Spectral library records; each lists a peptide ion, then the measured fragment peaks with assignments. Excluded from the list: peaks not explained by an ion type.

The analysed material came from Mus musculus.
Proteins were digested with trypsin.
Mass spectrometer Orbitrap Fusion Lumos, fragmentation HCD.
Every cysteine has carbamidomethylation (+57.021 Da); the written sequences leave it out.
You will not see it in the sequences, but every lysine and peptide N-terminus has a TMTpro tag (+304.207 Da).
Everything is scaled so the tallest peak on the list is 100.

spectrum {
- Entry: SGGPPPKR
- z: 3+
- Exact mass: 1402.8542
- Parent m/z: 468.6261
        n       m/z INTENSITY Annotation
        1   112.087         5 imm R-NH3
        2   175.119        40        y1
        3   305.215        26   tag ion
        4   392.247         8        b1
        5   441.281         5  y5-NH3²⁺
        6   449.269         7        b2
        7   449.794        11      y5²⁺
        8   506.290       100        b3
        9   506.815         5      y7²⁺
       10   687.447        19    y3-NH3
       11   784.503        15    y4-NH3
       12   898.582         8        y5
}
Probability: 0.98

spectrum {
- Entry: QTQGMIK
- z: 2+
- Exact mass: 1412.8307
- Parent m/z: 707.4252
        n       m/z INTENSITY Annotation
        1   305.215        41   tag ion
        2   405.277        24        a1
        3   433.273        70        b1
        4   451.321       100        y1
        5   534.320        21        b2
        6   564.405        33        y2
        7   634.385         8        a3
        8   662.380        35        b3
        9   695.443        17        y3
       10   698.417        10 parent-H2O²⁺
       11   698.912        12 parent-NH3²⁺
       12   719.402        34        b4
       13   752.469        46        y4
       14   822.446        24        a5
       15   850.441        69        b5
       16   880.522        19        y5
       17   935.531        10        a6
       18   963.523        41        b6
       19   981.577        42        y6
}
Probability: 0.99

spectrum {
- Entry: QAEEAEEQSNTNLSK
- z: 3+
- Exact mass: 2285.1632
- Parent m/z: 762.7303
        n       m/z INTENSITY Annotation
        1   101.071         6     imm Q
        2   102.055        16     imm E
        3   173.092         3 internal AE-CO
        4   183.077         4 internal AE-H2O
        5   198.087         3 internal QS-H2O
        6   201.087        16 internal AE
        7   216.098        12 internal QS
        8   240.098        13 internal EQ-H2O
        9   241.082        12 internal EE-H2O
       10   258.109         7 internal EQ
       11   259.093        15 internal EE
       12   305.215         9   tag ion
       13   312.117         6 internal AEE-H2O
       14   330.128         7 internal AEE
       15   433.273        25        b1
       16   451.320        49        y1
       17   504.311        20        b2
       18   538.353       100        y2
       19   605.359         3        a3
       20   633.354        36        b3
       21   651.437        30        y3
       22   748.453         9    y4-NH3
       23   765.479        12        y4
       24   805.436         3        a5
       25   815.422         4    b5-H2O
       26   833.434        44        b5
       27   849.507         3    y5-NH3
       28   866.529         6        y5
       29   934.483         5        a6
       30   962.475        38        b6
       31   980.570         3        y6
       32  1091.519        23        b7
       33  1219.579        11        b8
}
Probability: 0.99

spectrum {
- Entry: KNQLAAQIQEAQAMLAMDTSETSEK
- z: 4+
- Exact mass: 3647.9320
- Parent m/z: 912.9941
        n       m/z INTENSITY Annotation
        1   101.071         4     imm Q
        2   104.053         4     imm M
        3   200.103        11 internal AQ
        4   203.085         4 internal AM
        5   217.082         6 internal DT
        6   242.151         4 internal QL
        7   258.109         9 internal QE
        8   271.139         4 internal AAQ
        9   305.215         5   tag ion
       10   311.135         4 internal QEA-H2O
       11   316.169         5 internal AML
       12   329.146         9 internal QEA
       13   348.122         4 internal MDT
       14   371.193         4 internal IQE
       15   451.321        38        y1
       16   490.312         8      b3²⁺
       17   546.855        19      b4²⁺
       18   580.364        22        y2
       19   582.374        30      b5²⁺
       20   617.892        28      b6²⁺
       21   667.395        34        y3
       22   681.922       100      b7²⁺
       23   738.464        64      b8²⁺
       24   768.444        33        y4
       25   802.494        39      b9²⁺
       26   867.015        41     b10²⁺
       27   879.473         5    y5-H2O
       28   897.487        16        y5
       29   902.534        38     b11²⁺
       30   958.047         4 b12-NH3²⁺
       31   966.567        24     b12²⁺
       32   984.518        15        y6
       33  1002.082        33     b13²⁺
       34  1067.603         9     b14²⁺
       35  1085.568         9        y7
       36  1163.736         4        b5
       37  1182.586         4    y8-H2O
       38  1200.593        10        y8
       39  1234.776         5        b6
       40  1331.632         8        y9
       41  1362.845         4        b7
       42  1402.668         6       y10
       43  1475.919         4        b8
}
Probability: 0.99